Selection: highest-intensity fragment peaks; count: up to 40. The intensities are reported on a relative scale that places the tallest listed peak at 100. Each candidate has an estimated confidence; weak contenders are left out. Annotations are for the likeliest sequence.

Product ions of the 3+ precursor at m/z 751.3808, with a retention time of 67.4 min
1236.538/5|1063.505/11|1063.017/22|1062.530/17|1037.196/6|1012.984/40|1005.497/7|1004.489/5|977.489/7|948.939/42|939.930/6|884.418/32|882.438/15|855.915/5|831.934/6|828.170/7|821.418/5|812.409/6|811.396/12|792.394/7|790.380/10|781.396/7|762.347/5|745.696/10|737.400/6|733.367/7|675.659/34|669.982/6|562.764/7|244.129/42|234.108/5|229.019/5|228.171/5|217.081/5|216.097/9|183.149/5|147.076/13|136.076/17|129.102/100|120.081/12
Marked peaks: imm(F) (120.08) | b2 (228.17) | y10^2 (562.76) | y18^3 (675.66) | y13^2 (733.37) | p-NH3^3 (745.70) | y14-H2O^2 (781.40) | y14^2 (790.38) | y15^2 (855.92) | y16^2 (884.42) | y17-H2O^2 (939.93) | y17^2 (948.94) | y18-NH3^2 (1004.49) | y18^2 (1012.98) | y19^2 (1062.53) | y11-NH3 (1236.54)
ID: KVKEGMNIVEAMERFGSRNG
Certainty: fairly confident, 90%
Modified residues: none
Precursor mass error: +0.2 ppm
Backbone bonds with an ion: 8 of 19
Organism: Homo sapiens
Neutral mass: 2251.121 Da
Residues the ladder does not order: I8-E10, A11-G20

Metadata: Origin (species): Homo sapiens. Cleaved with Lys-N. Mass spectrometer: Orbitrap Eclipse. Fragmentation method: HCD.